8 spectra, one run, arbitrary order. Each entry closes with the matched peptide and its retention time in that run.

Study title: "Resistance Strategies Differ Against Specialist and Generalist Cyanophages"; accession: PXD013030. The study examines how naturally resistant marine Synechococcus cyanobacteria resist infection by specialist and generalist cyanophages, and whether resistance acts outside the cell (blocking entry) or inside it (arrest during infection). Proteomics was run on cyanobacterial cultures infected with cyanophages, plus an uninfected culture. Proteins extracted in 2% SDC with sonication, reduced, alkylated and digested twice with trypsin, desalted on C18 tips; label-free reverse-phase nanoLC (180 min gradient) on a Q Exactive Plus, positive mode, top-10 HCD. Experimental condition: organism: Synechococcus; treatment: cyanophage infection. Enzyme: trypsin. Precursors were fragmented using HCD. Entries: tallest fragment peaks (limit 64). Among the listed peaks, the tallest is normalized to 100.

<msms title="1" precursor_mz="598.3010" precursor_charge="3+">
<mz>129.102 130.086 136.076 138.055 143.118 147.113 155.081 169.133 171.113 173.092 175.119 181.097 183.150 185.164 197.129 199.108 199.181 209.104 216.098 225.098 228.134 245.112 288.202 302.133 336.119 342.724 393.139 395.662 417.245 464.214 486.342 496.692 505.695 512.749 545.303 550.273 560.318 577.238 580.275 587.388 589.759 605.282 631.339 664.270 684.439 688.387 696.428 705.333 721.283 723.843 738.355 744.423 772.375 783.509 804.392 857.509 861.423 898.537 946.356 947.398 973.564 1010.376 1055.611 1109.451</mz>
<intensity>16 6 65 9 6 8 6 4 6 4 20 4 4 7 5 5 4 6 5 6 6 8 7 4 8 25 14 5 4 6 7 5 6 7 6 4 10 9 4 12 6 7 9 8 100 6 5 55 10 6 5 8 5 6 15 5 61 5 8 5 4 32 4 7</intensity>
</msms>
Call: M(ox)RDSASGSSDVPTVLVR
Match confidence: firm, 99%
Fragment ions: y6 (684.439), b10 (1010.376), y6^2+ (342.724), y1 (175.119), y5 (587.388), b5 (577.238), b6 (664.270), b11 (1109.451), y4 (486.342), y7 (783.509), b10^2+ (505.695), y8 (898.537), b10-H2O^2+ (496.692), b8-H2O^2+ (395.662), internal ASG (216.098), internal SDV (302.133)
Eluted at 107.3 min

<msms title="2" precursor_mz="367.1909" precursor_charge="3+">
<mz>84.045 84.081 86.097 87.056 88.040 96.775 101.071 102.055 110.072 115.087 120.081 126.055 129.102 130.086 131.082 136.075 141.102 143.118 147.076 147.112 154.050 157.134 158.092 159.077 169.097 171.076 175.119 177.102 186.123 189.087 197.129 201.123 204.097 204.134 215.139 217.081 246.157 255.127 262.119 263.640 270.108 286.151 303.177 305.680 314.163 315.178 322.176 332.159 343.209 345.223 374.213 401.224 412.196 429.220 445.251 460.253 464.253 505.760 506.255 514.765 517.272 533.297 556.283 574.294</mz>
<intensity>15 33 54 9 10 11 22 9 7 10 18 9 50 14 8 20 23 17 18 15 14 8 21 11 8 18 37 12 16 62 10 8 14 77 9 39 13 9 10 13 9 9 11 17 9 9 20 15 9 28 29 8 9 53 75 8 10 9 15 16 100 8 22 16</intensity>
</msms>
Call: ASRNPEAAQR
Match confidence: firm, 99%
Fragment ions: y4 (445.251), b4 (429.220), y1 (175.119), y3 (374.213), immonium Q (101.071), y5-H2O (556.283), b3^2+ (158.092), y9^2+ (514.765), y5 (574.294), immonium E-H2O (84.045), y9-NH3^2+ (506.255), b5^2+ (263.640), b2 (159.077), y2 (303.177), y2-NH3 (286.151), immonium E (102.055), b4-NH3 (412.196), b3 (315.178), b5-NH3^2+ (255.127), immonium N (87.056), y9-H2O^2+ (505.760), a2 (131.082), a4 (401.224)
Eluted at 40.6 min

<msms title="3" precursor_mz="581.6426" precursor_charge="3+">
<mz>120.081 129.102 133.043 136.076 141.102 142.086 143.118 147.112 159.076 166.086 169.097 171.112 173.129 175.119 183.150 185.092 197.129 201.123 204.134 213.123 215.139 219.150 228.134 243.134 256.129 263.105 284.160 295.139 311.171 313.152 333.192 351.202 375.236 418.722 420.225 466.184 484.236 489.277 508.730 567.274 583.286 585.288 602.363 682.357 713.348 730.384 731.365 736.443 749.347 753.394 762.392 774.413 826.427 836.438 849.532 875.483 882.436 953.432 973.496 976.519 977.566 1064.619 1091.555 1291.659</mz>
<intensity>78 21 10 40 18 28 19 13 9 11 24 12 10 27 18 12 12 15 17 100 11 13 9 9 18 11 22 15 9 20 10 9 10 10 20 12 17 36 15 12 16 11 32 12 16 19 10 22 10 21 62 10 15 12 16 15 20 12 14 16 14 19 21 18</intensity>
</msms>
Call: (ac)-VAAPASLDTLC(cam)INSIR
Match confidence: firm, 99%
Fragment ions: b2 (213.123), y6 (762.392), y4 (489.277), y5 (602.363), b1 (142.086), y1 (175.119), b3 (284.160), y9 (1091.555), y13^2+ (730.384), y11 (1291.659), internal PAS (256.129), internal PASLD (484.236), y8 (976.519), y7 (875.483), internal PASLDT (585.288), y3 (375.236), immonium C(cam) (133.043), internal AAPA (311.171)
Eluted at 201.3 min

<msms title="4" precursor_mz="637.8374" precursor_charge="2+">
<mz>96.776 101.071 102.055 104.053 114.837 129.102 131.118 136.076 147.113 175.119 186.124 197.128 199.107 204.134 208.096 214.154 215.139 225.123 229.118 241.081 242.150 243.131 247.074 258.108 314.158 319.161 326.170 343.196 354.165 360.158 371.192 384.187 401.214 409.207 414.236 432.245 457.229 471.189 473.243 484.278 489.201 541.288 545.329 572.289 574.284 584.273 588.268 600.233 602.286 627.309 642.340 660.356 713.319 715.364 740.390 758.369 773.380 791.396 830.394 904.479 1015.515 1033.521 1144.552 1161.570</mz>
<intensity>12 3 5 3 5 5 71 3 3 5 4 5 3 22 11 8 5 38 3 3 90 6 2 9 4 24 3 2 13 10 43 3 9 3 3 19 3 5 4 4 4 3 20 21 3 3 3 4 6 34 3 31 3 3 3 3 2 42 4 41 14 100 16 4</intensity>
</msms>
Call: LQELMDLLDGK
Match confidence: firm, 99%
Fragment ions: y9 (1033.521), b2 (242.150), b3 (371.192), y7 (791.396), y8 (904.479), b2-NH3 (225.123), y6 (660.356), y3 (319.161), y2 (204.134), y10-H2O^2+ (572.289), y5 (545.329), y4 (432.245), y10-NH3 (1144.552), y9-H2O (1015.515), b3-NH3 (354.165), internal LMD (360.158), internal QE (258.108), a2 (214.154), y1-H2O (129.102), immonium E (102.055), b4 (484.278), internal ELMD (489.201), internal LMDL (473.243), y2-H2O (186.124), y10 (1161.570), y1 (147.113), y4-H2O (414.236), immonium M (104.053), b6-NH3 (713.319), immonium Q (101.071), internal DL (229.118), internal DLLD (457.229), y6-H2O (642.340), internal MD (247.074), a3 (343.196), y7-H2O (773.380)
Probably mixed in: IEELMAAVDEAIPEPER/3 at m/z 637.98, with y1 (175.119), y3 (401.214), y5 (627.309), y6 (740.390), b7 (758.369)
Eluted at 197.6 min

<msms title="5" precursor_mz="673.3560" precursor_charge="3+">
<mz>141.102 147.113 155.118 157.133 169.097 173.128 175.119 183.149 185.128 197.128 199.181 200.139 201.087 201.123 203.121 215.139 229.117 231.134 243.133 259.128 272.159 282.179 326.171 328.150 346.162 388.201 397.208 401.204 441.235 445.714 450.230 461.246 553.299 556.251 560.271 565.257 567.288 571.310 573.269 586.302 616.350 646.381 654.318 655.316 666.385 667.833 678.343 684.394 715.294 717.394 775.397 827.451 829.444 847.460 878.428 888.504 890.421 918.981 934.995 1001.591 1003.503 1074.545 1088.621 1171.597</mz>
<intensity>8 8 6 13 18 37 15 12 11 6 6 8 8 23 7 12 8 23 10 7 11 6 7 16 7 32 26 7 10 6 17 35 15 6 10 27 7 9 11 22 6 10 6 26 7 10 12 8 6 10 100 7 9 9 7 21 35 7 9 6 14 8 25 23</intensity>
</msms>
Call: SIAELGIYPAIDPLDSTSR
Match confidence: firm, 99%
Fragment ions: y7 (775.397), a2 (173.128), y8 (890.421), y7^2+ (388.201), y5 (565.257), internal PAID (397.208), b2 (201.123), y11 (1171.597), y11^2+ (586.302), internal PA (169.097), y4 (450.230), b6-H2O (553.299), y1 (175.119), y9 (1003.503), internal IA-CO (157.133), y6 (678.343), internal EL-CO (215.139), internal IA (185.128), b3 (272.159), y12^2+ (667.833), internal EL (243.133), b8 (847.460), b6 (571.310), b8-H2O (829.444), internal AE (201.087), y10 (1074.545), internal ID (229.117), b7 (684.394), internal PA-CO (141.102), b4 (401.204), b7-H2O (666.385), internal IDP (326.171), internal PAI (282.179), y8^2+ (445.714)
Eluted at 201.7 min

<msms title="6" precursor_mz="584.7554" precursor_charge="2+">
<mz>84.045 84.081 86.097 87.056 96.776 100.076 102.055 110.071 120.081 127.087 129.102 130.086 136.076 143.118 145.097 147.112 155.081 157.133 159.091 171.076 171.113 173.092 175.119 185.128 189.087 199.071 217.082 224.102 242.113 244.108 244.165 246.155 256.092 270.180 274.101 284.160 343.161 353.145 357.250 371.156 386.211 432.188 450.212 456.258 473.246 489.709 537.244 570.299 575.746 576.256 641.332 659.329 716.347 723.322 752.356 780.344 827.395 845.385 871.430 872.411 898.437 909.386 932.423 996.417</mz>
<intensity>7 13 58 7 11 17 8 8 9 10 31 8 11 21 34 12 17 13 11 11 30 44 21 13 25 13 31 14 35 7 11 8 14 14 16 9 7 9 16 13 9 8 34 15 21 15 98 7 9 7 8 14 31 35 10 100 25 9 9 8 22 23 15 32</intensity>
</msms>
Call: ATSEGWSGM(ox)AR
Match confidence: firm, 99%
Fragment ions: y7 (780.344), y5 (537.244), b2 (173.092), b3-H2O (242.113), y6 (723.322), y4 (450.212), a2 (145.097), y9 (996.417), internal SE (217.082), y7-CH4SO (716.347), internal TS (189.087), y8 (909.386), y5-CH4SO (473.246), y1 (175.119), b2-H2O (155.081), internal SEG (274.101), y9-H2O^2+ (489.709), y9-CH4SO (932.423), internal SEG-H2O (256.092), y6-CH4SO (659.329), internal SE-H2O (199.071), b4-H2O (371.156), immonium W (159.091), internal TS-H2O (171.076), precursor-H2O^2+ (575.746), y4-CH4SO (386.211), y8-CH4SO (845.385), immonium E (102.055), y2 (246.155), immonium E-H2O (84.045), internal GW (244.108)
Eluted at 66.4 min

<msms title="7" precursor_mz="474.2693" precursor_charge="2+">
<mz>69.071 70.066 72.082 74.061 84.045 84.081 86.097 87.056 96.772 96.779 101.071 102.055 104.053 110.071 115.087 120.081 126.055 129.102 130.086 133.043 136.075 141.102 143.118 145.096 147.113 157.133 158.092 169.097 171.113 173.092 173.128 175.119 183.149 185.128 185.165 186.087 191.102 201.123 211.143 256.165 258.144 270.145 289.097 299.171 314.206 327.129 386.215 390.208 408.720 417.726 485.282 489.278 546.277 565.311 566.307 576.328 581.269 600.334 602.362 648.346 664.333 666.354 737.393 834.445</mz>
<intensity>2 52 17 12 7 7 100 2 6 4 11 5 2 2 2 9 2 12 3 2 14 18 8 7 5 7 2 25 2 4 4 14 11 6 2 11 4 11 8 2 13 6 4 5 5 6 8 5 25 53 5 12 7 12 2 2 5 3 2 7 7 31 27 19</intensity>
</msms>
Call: IPATGYGIR
Match confidence: firm, 99%
Fragment ions: immonium L/I (86.097), y8^2+ (417.726), immonium P (70.066), y6 (666.354), y7 (737.393), y8-H2O^2+ (408.720), internal PA (169.097), y8 (834.445), internal PA-CO (141.102), y1 (175.119), immonium Y (136.075), immonium T (74.061), y5 (565.311), a2 (183.149), b2 (211.143), internal GI-CO (143.118), internal AT-CO (145.096), y6-H2O (648.346), internal PAT (270.145), internal AT (173.092), y1-NH3 (158.092), internal GI (171.113)
Eluted at 96.0 min

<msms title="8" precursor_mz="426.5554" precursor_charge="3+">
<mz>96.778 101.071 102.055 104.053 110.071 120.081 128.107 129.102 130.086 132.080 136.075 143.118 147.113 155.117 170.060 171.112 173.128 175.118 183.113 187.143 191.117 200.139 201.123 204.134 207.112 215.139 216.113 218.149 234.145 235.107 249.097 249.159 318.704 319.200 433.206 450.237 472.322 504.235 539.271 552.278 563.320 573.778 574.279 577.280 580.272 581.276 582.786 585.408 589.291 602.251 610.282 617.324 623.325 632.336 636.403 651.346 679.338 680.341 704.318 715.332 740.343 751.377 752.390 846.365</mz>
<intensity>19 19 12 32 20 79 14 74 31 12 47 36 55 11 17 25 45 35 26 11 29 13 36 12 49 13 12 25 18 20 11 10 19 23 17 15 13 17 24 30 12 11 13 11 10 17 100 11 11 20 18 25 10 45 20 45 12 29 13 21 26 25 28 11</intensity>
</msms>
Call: LSDRQDLMTAK
Match confidence: firm, 99%
Fragment ions: y10^2+ (582.786), y1-H2O (129.102), y1 (147.113), a2 (173.128), b2 (201.123), immonium M (104.053), y1-NH3 (130.086), b2-H2O (183.113), y2 (218.149), y9^2+ (539.271), y3 (319.200), b6 (715.332), immonium Q (101.071), y4-NH3 (433.206), y4 (450.237), y10-NH3^2+ (574.279), y2-H2O (200.139), y5 (563.320), y10-H2O^2+ (573.778)
Eluted at 74.4 min